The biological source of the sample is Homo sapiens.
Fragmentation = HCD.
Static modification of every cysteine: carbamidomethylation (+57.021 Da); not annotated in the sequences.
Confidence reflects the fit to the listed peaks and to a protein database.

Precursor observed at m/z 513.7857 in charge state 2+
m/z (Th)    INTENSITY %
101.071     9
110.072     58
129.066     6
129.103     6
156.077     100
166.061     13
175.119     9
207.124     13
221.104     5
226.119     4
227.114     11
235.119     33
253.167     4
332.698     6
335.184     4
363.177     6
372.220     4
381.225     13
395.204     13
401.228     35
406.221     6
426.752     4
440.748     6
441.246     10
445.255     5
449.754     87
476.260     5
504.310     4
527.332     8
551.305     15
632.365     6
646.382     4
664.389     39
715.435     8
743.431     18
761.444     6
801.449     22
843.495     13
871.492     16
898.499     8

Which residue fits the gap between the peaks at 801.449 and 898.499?
The gap equals 97.050 and corresponds to proline (P), which has a residue mass of 97.053.

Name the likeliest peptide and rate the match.
1) GAPHLRPAAH	0.99

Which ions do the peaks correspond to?
m/z 101.071: a2
m/z 110.072: imm. H
m/z 129.066: b2
m/z 156.077: y1
m/z 207.124: PH-CO internal
m/z 226.119: b3
m/z 227.114: y2
m/z 235.119: PH internal
m/z 332.698: y6^2+
m/z 335.184: a4
m/z 363.177: b4
m/z 395.204: y4
m/z 401.228: y7^2+
m/z 449.754: y8^2+
m/z 476.260: b5
m/z 551.305: y5
m/z 632.365: b6
m/z 664.389: y6
m/z 801.449: y7
m/z 843.495: a9
m/z 871.492: b9
m/z 898.499: y8

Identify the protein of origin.
UDP-glucuronosyltransferase 1A7 (UGT1A7, Q9HAW7), residues 467 to 476 (not unique: other genes encoding it, 8).